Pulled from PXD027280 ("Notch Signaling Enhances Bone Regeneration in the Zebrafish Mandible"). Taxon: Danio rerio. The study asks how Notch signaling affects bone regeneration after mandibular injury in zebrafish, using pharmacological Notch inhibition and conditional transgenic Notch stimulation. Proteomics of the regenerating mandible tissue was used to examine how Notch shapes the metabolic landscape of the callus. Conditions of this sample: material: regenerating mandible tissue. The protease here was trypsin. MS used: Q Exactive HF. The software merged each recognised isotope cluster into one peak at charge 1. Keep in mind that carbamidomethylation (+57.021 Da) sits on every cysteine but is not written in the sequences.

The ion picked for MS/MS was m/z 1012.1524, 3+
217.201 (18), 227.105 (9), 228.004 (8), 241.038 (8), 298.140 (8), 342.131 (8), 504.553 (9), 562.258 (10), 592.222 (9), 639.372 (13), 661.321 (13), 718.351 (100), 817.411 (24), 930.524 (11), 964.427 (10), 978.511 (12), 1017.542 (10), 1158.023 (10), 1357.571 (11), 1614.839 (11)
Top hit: DILSFFQGYQLNPEDYSSLVGVSDQGR
Posterior probability: 60%
Close rivals: -
Observed mass: 3033.435 Da
Labelled peaks: 562.258 (y5) | 661.321 (y6) | 718.351 (y7) | 817.411 (y8) | 1017.542 (y10) | 227.105 (int PE) | 342.131 (int PED) | 592.222 (int PEDYS)